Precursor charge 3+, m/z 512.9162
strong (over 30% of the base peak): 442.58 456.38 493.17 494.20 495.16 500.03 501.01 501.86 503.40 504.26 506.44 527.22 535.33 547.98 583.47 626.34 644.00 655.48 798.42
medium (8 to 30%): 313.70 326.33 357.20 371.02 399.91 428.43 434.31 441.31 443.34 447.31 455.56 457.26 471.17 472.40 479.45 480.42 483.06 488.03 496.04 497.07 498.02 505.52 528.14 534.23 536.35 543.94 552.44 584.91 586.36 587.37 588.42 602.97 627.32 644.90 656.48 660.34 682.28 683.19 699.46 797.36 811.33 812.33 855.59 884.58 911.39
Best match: HEFLVNDFTASEK (0.99)
Modified residues: none
Elemental formula: C69H101N17O23
Theoretical neutral mass: 1535.7256 Da
Mass error: +0.7 ppm
Matched intensity: 33%
Backbone bonds with an ion: 6 of 12
Protein: homogentisate 1,2-dioxygenase (KP509_01G064800, A0A8T2VH88)
Residues: 133-145
Species: Ceratopteris richardii
Observed mass: 1535.727 Da
Stretches of unproven order: H1-L4, A10-K13
Peak annotations:
m/z 313.70: b5(2+)
m/z 371.02: b6(2+)
m/z 428.43: b7(2+)
m/z 434.31: y4
m/z 456.38: y8(2+)
m/z 501.86: b8(2+)
m/z 527.22: b4
m/z 528.14: b4 isotope
m/z 535.33: y5
m/z 536.35: y5 isotope
m/z 552.44: b9(2+)
m/z 626.34: b5
m/z 627.32: b5 isotope
m/z 682.28: y6
m/z 683.19: y6 isotope
m/z 797.36: y7
m/z 911.39: y8

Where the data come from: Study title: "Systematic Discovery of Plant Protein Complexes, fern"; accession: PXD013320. The sample derives from Ceratopteris richardii. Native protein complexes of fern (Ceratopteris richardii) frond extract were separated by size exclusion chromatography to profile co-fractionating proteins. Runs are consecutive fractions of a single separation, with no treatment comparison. Experimental condition: run type: fraction series; material: frond extract; extract: native extract, size exclusion chromatography. Protein digestion was performed with trypsin. Instrument used: Orbitrap Fusion. Fragments were measured at unit resolution, so match them within 0.5 m/z.